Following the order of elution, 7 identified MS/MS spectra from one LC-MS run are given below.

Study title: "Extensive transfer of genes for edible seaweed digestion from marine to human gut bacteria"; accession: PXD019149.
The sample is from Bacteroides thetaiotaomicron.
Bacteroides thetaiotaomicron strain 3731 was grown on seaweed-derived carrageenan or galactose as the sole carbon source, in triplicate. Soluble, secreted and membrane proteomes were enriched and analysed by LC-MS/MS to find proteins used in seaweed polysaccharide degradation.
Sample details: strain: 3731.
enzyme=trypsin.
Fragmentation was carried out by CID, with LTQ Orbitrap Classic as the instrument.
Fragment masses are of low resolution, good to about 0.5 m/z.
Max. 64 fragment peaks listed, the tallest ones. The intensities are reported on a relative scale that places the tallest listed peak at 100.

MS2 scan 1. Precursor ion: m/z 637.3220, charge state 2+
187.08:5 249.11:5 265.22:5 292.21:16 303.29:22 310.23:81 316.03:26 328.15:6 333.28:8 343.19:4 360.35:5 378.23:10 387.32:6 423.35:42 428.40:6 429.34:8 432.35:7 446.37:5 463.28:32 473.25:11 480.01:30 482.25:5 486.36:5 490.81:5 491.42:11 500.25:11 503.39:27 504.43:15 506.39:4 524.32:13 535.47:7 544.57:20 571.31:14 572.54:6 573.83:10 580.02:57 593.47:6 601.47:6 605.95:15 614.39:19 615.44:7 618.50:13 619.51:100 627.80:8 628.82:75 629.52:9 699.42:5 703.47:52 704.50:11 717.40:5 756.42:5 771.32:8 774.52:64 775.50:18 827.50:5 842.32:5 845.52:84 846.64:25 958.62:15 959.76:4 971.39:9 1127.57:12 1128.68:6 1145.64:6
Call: DAEIAAAEAERK
Estimated probability: 0.99
Elemental formula: C52H88N16O21
Fragment ions:
- b2, 187.08
- y2, 303.29
- y8++, 423.35
- b4, 429.34
- y3, 432.35
- y9++, 480.01
- b5-H2O, 482.25
- y4-NH3, 486.36
- b5, 500.25
- y4, 503.39
- y10++, 544.57
- b6, 571.31
- y11++, 580.02
- y5-H2O or a7, 614.39
- precursor-H2O++, 628.82
- y6, 703.47
- y6 isotope, 704.50
- y7-H2O, 756.42
- b8, 771.32
- y7, 774.52
- y7 isotope, 775.50
- y8-H2O, 827.50
- b9, 842.32
- y8, 845.52
- y8 isotope, 846.64
- y9, 958.62
- y9 isotope, 959.76
- b10, 971.39
- b11, 1127.57
- b11 isotope, 1128.68

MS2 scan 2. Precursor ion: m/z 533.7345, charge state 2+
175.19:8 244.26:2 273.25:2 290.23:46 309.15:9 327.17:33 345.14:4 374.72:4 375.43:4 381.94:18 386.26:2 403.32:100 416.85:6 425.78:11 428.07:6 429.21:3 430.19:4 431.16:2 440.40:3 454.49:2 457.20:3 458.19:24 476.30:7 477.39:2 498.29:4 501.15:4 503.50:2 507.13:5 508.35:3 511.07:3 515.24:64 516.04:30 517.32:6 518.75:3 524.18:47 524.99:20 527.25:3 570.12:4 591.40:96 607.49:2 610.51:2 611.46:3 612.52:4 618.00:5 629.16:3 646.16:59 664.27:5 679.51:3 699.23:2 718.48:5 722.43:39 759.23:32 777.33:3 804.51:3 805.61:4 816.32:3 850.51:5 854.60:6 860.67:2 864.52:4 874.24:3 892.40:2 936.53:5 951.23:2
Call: ESQMGMIDR
Estimated probability: 0.99
Elemental formula: C41H71N13O16S2
Fragment ions:
- y1, 175.19
- y2-NH3, 273.25
- y2, 290.23
- b3-H2O, 327.17
- b3, 345.14
- y3-NH3, 386.26
- y3, 403.32
- y7++, 425.78
- b4-H2O, 458.19
- b4, 476.30
- b4 isotope, 477.39
- b5-H2O, 515.24
- b5-H2O isotope, 516.04
- y4-NH3, 517.32
- y5, 591.40
- b6, 664.27
- y6, 722.43
- b7, 777.33
- y7, 850.51
- b8, 892.40

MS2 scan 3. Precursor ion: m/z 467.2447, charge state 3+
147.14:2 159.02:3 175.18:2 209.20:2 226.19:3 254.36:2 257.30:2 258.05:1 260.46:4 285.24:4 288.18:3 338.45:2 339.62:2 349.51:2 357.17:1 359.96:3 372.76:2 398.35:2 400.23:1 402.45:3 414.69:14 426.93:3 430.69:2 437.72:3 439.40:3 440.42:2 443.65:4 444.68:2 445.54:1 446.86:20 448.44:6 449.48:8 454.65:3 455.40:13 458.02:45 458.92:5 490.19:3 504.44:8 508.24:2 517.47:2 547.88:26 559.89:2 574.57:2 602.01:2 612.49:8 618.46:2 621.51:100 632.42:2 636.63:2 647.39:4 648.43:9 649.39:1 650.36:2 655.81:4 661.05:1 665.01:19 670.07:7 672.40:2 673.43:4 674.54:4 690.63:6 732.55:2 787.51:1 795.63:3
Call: ASFSDVKENFKK
Estimated probability: 0.99
Elemental formula: C63H98N16O20
Fragment ions:
- y1, 147.14
- b2, 159.02
- b3-H2O, 288.18
- y10+++, 414.69
- y7++, 446.86
- y8++, 504.44
- y9++, 547.88
- y10++, 621.51
- y5-H2O, 647.39
- y5-NH3, 648.43
- y5-NH3 isotope, 649.39
- y11++, 665.01

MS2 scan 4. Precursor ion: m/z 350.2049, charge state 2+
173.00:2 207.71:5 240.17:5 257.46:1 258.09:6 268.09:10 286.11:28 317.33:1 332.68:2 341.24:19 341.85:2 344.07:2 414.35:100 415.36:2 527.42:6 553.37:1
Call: DGIPGLK
Estimated probability: 0.98
Elemental formula: C31H54N8O10
Fragment ions:
- b2, 173.00
- y4++, 207.71
- a3, 258.09
- b3-H2O, 268.09
- b3, 286.11
- y3, 317.33
- precursor-H2O++, 341.24
- y4, 414.35
- y4 isotope, 415.36
- y5, 527.42
- b6, 553.37

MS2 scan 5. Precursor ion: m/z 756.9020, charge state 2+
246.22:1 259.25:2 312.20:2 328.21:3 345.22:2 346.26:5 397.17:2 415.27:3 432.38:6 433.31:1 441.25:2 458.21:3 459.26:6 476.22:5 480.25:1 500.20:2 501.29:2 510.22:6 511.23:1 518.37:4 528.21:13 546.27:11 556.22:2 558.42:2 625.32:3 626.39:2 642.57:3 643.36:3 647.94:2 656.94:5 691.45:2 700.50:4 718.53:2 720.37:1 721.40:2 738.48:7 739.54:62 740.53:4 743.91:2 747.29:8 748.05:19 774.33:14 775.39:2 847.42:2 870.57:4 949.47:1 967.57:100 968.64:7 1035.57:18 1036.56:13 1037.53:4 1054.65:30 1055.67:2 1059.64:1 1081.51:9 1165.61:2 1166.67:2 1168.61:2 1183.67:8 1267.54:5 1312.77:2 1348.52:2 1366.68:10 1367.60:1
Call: ISEESPMPPLSVVK
Estimated probability: 0.99
Elemental formula: C67H113N15O22S
Fragment ions:
- y2, 246.22
- b3-H2O, 312.20
- y3-NH3, 328.21
- y4-NH3, 415.27
- y4, 432.38
- y4 isotope, 433.31
- b4-H2O, 441.25
- b4, 459.26
- a5, 518.37
- b5-H2O, 528.21
- b5, 546.27
- b6-H2O, 625.32
- b6-H2O isotope, 626.39
- y6, 642.57
- b6, 643.36
- y12-H2O++, 647.94
- y12++, 656.94
- y13++, 700.50
- y7, 739.54
- y7 isotope, 740.53
- precursor-H2O++, 748.05
- b7, 774.33
- b7 isotope, 775.39
- y8, 870.57
- y9, 967.57
- y9 isotope, 968.64
- y10, 1054.65
- y10 isotope, 1055.67
- b10, 1081.51
- b11, 1168.61
- y11, 1183.67
- b12, 1267.54
- b13, 1366.68
- b13 isotope, 1367.60

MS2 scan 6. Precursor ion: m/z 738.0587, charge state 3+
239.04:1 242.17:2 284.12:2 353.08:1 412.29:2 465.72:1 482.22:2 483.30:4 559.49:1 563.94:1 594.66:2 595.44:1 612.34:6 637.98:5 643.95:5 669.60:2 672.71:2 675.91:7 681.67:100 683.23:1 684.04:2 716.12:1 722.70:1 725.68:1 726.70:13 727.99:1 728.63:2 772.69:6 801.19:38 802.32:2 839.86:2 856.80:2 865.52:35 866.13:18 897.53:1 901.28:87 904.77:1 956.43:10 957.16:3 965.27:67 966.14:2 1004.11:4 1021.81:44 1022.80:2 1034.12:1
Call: GILQAEGAEIINEENWGLKK
Estimated probability: 0.90
Elemental formula: C98H158N26O32
Fragment ions:
- b5, 483.30
- b6, 612.34
- y17+++, 643.95
- y11++, 672.71
- y18+++, 681.67
- y13++, 772.69
- y14++, 801.19
- y15++, 865.52
- y16++, 901.28
- y17-H2O++ or y17-NH3++, 956.43
- y17++, 965.27
- y18++, 1021.81

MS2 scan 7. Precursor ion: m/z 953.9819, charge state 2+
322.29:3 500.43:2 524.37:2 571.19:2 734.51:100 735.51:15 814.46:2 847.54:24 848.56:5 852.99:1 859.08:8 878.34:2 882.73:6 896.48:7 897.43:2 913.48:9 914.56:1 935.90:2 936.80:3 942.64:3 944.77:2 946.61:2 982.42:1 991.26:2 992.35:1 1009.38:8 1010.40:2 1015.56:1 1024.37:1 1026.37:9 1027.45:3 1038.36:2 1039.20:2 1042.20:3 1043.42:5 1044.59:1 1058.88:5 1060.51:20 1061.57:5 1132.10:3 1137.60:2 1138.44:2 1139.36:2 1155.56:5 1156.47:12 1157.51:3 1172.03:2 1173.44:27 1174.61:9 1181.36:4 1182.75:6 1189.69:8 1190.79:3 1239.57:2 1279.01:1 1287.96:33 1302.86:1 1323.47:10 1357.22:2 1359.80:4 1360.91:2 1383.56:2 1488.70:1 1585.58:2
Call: DFFVKDYIELIDSFR
Estimated probability: 0.90
Elemental formula: C91H131N19O26
Fragment ions:
- y2, 322.29
- y4, 524.37
- b6-H2O, 734.51
- b6-H2O isotope, 735.51
- y14++, 896.48
- b9-H2O, 1139.36
- y9, 1155.56